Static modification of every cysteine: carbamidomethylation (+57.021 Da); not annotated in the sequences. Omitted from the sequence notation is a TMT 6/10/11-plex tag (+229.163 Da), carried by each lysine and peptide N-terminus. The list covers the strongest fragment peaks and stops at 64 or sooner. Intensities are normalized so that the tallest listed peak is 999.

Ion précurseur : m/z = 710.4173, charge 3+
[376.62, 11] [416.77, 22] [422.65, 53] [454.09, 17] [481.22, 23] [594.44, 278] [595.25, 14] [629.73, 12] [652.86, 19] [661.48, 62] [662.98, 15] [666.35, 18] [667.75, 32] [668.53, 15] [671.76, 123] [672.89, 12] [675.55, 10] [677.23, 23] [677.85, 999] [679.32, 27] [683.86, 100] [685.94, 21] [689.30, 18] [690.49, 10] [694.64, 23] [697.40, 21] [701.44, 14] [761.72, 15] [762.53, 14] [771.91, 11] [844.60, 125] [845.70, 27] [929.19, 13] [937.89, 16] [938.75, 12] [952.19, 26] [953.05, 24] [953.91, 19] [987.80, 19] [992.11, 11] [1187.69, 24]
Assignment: KSST[+79.9663]PEEVKK
Confidence in the match: 90%
Other candidates: n/a
Formula: C80[13C]16H166N17[15N]4O29P; Theoretical neutral mass: 2128.2316 Da; Precursor error: -0.7 ppm; Intensity explained: 67%; From protein: Cofilin-1 (Cfl1, P18760); Species: Mus musculus; Measured neutral mass: 2128.230 Da; Residues whose order the peaks leave open: K1-T4, P5-E6, V8-K10
Ion assignments: 416.77 -> y3(2+), 481.22 -> y4(2+), 1187.69 -> y6, 594.44 -> y6(2+), 679.32 -> y8-H3PO4(2+), 844.60 -> b4-H3PO4, 422.65 -> b4-H3PO4(2+), 677.85 -> parent-H3PO4(3+), 845.70 -> b4-H3PO4+i

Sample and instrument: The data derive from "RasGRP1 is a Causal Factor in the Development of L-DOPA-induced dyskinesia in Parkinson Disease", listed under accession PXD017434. The sample was obtained from Mus musculus. Experimental condition: material: striatum; treatment: L-DOPA; extract: phosphopeptide enrichment (Fe-NTA). For digestion, trypsin was used. How were the spectra acquired? On Orbitrap Fusion, using CID. MS2 resolution: low (0.5 m/z tolerance).